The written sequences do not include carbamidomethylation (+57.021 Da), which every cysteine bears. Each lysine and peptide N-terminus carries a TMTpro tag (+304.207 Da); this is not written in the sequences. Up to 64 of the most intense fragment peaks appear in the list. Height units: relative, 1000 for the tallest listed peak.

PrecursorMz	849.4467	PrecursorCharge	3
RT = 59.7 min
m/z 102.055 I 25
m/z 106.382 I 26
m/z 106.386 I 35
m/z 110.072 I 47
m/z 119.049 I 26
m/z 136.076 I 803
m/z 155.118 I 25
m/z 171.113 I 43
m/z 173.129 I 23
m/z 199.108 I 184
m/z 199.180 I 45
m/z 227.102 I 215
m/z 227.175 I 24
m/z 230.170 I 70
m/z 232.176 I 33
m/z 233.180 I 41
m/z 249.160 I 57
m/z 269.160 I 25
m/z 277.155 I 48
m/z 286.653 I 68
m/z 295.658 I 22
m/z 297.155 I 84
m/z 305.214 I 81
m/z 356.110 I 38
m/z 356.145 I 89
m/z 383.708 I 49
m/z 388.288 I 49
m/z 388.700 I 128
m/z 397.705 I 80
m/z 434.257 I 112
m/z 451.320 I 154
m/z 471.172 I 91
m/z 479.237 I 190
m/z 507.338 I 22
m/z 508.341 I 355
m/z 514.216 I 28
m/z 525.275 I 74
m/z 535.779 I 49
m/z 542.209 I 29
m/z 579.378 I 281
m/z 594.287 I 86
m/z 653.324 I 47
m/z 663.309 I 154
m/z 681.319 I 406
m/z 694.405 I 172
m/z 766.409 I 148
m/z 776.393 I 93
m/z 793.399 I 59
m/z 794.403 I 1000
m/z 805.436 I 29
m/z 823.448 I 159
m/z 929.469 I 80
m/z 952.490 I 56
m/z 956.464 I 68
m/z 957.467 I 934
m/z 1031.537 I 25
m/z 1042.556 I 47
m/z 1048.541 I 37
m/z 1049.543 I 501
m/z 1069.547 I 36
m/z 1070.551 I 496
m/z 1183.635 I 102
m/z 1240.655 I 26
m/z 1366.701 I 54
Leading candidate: ECSIYLIGGSIPEEDAGK [confident]
Monoisotopic mass: 2545.3231 Da | Share of listed intensity explained: 84% | Bonds covered: 15 of 17 | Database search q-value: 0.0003 | Protein's organism: Homo sapiens
Fragment annotation:
m/z 102.055 I 25 = imm(E)
m/z 106.382 I 26 = ?
m/z 106.386 I 35 = ?
m/z 110.072 I 47 = ?
m/z 119.049 I 26 = ?
m/z 136.076 I 803 = imm(Y)
m/z 155.118 I 25 = ?
m/z 171.113 I 43 = int IG
m/z 173.129 I 23 = ?
m/z 199.108 I 184 = int PE-CO
m/z 199.180 I 45 = int LI-CO
m/z 227.102 I 215 = int PE
m/z 227.175 I 24 = int LI
m/z 230.170 I 70 = ?
m/z 232.176 I 33 = ?
m/z 233.180 I 41 = ?
m/z 249.160 I 57 = int IY-CO
m/z 269.160 I 25 = ?
m/z 277.155 I 48 = int IY
m/z 286.653 I 68 = ?
m/z 295.658 I 22 = ?
m/z 297.155 I 84 = ?
m/z 305.214 I 81 = whole tag
m/z 356.110 I 38 = ?
m/z 356.145 I 89 = int PEE
m/z 383.708 I 49 = ?
m/z 388.288 I 49 = ?
m/z 388.700 I 128 = ?
m/z 397.705 I 80 = ?
m/z 434.257 I 112 = b1
m/z 451.320 I 154 = y1
m/z 471.172 I 91 = int PEED
m/z 479.237 I 190 = ?
m/z 507.338 I 22 = ?
m/z 508.341 I 355 = y2
m/z 514.216 I 28 = ?
m/z 525.275 I 74 = y7(2+)
m/z 535.779 I 49 = ?
m/z 542.209 I 29 = int PEEDA
m/z 579.378 I 281 = y3
m/z 594.287 I 86 = b2
m/z 653.324 I 47 = a3
m/z 663.309 I 154 = b3-H2O
m/z 681.319 I 406 = b3
m/z 694.405 I 172 = y4
m/z 766.409 I 148 = a4
m/z 776.393 I 93 = b4-H2O
m/z 793.399 I 59 = ?
m/z 794.403 I 1000 = b4
m/z 805.436 I 29 = y5-H2O
m/z 823.448 I 159 = y5
m/z 929.469 I 80 = a5
m/z 952.490 I 56 = y6
m/z 956.464 I 68 = ?
m/z 957.467 I 934 = b5
m/z 1031.537 I 25 = y7-H2O
m/z 1042.556 I 47 = a6
m/z 1048.541 I 37 = ?
m/z 1049.543 I 501 = y7
m/z 1069.547 I 36 = ?
m/z 1070.551 I 496 = b6
m/z 1183.635 I 102 = b7
m/z 1240.655 I 26 = b8
m/z 1366.701 I 54 = b10-H2O

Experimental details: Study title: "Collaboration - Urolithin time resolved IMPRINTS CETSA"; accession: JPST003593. Taxon: Homo sapiens. Experimental condition: strain: HEK293; material: cells; fraction: 8. The peptides come from proteins digested with trypsin. The instrument in this experiment was Q Exactive; ions were fragmented by HCD.